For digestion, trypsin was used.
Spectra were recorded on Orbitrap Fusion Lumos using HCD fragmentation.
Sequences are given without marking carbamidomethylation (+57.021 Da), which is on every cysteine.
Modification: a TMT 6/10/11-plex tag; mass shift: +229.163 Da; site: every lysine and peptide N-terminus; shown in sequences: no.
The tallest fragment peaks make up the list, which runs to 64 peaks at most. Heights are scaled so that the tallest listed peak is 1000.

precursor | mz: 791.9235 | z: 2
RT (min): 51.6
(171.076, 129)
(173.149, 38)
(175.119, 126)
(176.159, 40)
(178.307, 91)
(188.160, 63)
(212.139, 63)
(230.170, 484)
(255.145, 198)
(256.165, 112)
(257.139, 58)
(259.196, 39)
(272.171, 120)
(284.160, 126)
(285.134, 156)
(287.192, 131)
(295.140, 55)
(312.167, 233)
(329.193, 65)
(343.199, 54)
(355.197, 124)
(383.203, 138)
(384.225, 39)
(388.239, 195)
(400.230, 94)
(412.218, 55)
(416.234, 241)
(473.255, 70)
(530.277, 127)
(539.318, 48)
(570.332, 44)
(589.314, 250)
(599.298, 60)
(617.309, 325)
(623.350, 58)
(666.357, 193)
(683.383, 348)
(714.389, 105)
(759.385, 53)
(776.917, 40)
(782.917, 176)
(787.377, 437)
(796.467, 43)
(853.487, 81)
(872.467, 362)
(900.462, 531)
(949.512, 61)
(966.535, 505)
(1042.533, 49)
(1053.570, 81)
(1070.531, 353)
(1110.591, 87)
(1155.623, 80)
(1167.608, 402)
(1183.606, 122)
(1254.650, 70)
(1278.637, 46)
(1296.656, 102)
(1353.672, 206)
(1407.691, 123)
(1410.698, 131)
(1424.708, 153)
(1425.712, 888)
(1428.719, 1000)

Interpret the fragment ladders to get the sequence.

The neutral mass calculated from the precursor m/z 791.9235 and charge 2+ is 1581.832 Da.

y-ion ladder, read starting at the C-terminus, from H2O plus a proton (19.018):
y1 175.119: +156.101 = R
y2 272.171: +97.052 = P
y3 329.193: +57.022 = G
y4 400.230: +71.037 = A
y6 570.332: +170.102 = a gap that may be A + V, or G + L/I (this step gives no order)
y7 683.383: +113.051 = P(+15.99)
y8 796.467: +113.084 = L/I
y9 853.487: +57.020 = G
y10 966.535: +113.048 = P(+15.99)
y11 1053.570: +87.035 = S
y12 1110.591: +57.021 = G
y13 1167.608: +57.017 = G
y14 1296.656: +129.048 = E
MH+ exceeds the last y ion by 286.18, corresponding to G with the terminal +229.16

Reading the b ions from the N-terminus, with a proton (1.007) as the start:
b1 287.192: +286.185 = G with the terminal +229.16
b2 416.234: +129.042 = E
b3 473.255: +57.021 = G
b4 530.277: +57.022 = G
b5 617.309: +87.032 = S
b 787.377: +170.068 = a gap of unknown composition
b 900.462: +113.085 = L/I
b 1070.531: +170.069 = a gap of unknown composition
b 1183.606: +113.075 = L/I
b 1254.650: +71.044 = A
Between the last b ion and the whole peptide (MH+ - H2O): 310.18 = a gap of unknown composition

Between the cleavages of b 1070.531 and y 570.332, by the precursor mass: 57.02 = G

Calculated mass 1581.831 Da; matched peptide GEGGSP(+15.99)GLP(+15.99)GIAGPR. These steps cannot tell L from I.

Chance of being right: 90%
Fragment assignments: b8 = 900.462 | y10 = 966.535 | tag ion = 230.170 | b7 = 787.377 | y13 = 1167.608 | a8 = 872.467 | b10 = 1070.531 | y7 = 683.383 | b5 = 617.309 | a5 = 589.314 | b2 = 416.234 | y3-NH3 = 312.167 | y2-NH3 = 255.145 | a2 = 388.239 | y7-NH3 = 666.357 | p-H2O^2+ = 782.917 | y4-NH3 = 383.203 | b1 = 287.192 | internal-P(+15.99)G = 171.076 | b4 = 530.277 | internal-P(+15.99)GL = 284.160 | y1 = 175.119 | internal-P(+15.99)GIA = 355.197 | b11 = 1183.606 | y2 = 272.171 | y14 = 1296.656 | y4 = 400.230 | y12 = 1110.591 | y11 = 1053.570 | y9 = 853.487 | a11 = 1155.623 | b12 = 1254.650 | b3 = 473.255 | y3 = 329.193 | y10-NH3 = 949.512 | b5-H2O = 599.298 | internal-P(+15.99)GIAG = 412.218 | a7 = 759.385 | a10 = 1042.533 | y14-H2O = 1278.637 | y6 = 570.332 | y8 = 796.467 | a1 = 259.196